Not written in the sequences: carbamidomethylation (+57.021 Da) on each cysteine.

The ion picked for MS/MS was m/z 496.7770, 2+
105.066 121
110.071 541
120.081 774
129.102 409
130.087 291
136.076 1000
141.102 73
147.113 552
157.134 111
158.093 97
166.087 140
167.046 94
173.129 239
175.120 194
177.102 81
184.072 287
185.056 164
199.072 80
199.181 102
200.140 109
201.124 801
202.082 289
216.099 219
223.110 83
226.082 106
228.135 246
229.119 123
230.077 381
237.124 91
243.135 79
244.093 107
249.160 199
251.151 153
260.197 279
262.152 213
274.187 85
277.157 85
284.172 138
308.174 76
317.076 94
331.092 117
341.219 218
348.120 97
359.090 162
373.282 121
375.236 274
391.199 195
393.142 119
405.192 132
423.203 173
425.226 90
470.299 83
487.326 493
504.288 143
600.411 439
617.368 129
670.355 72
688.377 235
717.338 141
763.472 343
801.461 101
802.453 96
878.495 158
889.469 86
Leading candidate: NDYINLLK (very strong, 99%)
Chemical formula: C45H73N11O14; Precursor mass error: +5.6 ppm; Share of listed intensity explained: 40%; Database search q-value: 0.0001; Residues whose order the peaks leave open: none
Interpreted peaks:
129.10  y1-H2O+
130.09  y1-NH3+
136.08  imm Y
147.11  y1+
202.08  a2+
230.08  b2+
260.20  y2+
341.22  internal-INL
373.28  y3+
391.20  internal-YIN
393.14  b3+
470.30  y4-NH3+
487.33  y4+
600.41  y5+
763.47  y6+
878.50  y7+

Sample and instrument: Sample details: organism: Plasmodium falciparum; strain: NF54; extract: streptavidin pull-down of biotinylated proteins; method: nanoLC-MS/MS Orbitrap Exploris 480 DDA positive mode. The digest was prepared with trypsin. The technique used to fragment the peptides was HCD.